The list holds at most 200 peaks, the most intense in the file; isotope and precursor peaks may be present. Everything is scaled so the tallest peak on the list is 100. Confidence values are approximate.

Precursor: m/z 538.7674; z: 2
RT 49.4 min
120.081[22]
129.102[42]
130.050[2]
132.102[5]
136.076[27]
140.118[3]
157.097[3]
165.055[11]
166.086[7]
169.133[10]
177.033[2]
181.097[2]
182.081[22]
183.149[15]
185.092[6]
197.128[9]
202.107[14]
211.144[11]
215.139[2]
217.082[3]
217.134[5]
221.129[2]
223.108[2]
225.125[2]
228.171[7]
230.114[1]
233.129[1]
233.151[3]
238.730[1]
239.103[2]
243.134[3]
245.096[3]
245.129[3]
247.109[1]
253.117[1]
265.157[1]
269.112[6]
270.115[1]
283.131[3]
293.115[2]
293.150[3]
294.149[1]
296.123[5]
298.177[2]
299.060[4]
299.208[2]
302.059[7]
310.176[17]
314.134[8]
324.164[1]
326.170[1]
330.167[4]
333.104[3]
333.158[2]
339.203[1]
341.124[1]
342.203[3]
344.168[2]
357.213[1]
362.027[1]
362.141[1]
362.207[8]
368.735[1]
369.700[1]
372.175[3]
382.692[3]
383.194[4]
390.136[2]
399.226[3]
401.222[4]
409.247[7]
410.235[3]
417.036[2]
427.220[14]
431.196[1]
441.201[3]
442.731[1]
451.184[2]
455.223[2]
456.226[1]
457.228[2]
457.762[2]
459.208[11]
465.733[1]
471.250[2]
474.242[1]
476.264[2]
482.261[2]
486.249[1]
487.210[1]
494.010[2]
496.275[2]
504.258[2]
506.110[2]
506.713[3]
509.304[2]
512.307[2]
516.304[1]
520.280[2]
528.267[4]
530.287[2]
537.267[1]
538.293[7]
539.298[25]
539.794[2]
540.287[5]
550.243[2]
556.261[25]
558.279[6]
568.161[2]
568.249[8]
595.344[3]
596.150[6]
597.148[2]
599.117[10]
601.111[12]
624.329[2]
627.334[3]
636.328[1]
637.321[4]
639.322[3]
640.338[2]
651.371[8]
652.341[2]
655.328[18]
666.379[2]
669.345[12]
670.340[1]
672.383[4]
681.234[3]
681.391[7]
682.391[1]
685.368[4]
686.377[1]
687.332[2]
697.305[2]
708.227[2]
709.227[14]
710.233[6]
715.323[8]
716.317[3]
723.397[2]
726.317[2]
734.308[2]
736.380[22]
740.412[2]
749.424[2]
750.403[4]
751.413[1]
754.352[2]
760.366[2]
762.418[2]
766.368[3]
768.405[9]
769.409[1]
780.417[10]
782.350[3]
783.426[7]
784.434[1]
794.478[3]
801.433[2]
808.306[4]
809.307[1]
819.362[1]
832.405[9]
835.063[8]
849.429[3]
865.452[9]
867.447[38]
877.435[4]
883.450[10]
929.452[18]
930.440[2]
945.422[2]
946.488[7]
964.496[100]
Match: FPM[Oxidation]VSHPVF 90%
Formula: C52H73N11O12S
Mass error: +3.9 ppm
Explained intensity: 11%
Bonds covered: 6 of 8
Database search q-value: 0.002
Source protein: Bromodomain adjacent to zinc finger domain protein 2B (BAZ2B, Q9UIF8)
Residues: 69-77
Precursor neutral mass: 1075.520 Da
Residues the ladder does not order: V4-H6
Annotation: imm F at 120.081; y1 at 166.086; a2 at 217.134; b2 at 245.129; y2 at 265.157; y3 at 362.207; y6 at 685.368; y6 M+1 at 686.377; a6 at 687.332; b6 at 715.323; y7-CH4SO at 768.405; y7-CH4SO M+1 at 769.409; y7 at 832.405; y8-CH4SO at 865.452; y8 at 929.452
Likely also present: LPSEIEVKY (2+, m/z 539.30): y1 at 182.081; b2 at 211.144; b3 at 298.177; y2 at 310.176; y3 at 409.247; b4 at 427.220; y5 at 651.371; b6 at 669.345; y6 at 780.417; y7 at 867.447; y8 at 964.496

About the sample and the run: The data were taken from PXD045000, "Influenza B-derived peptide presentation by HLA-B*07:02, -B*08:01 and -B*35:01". The sample is from Homo sapiens. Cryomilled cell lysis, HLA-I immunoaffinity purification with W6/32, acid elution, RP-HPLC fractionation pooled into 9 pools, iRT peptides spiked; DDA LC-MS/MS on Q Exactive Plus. The sample: strain: C1R.B*35:01; material: B-lymphoblastoid cells; genotype: transfected with HLA-B*35:01; treatment: uninfected; extract: HLA class I peptides immunopurified with W6/32 antibody; fraction: pool 8. The analysis was done without digesting the sample with a protease.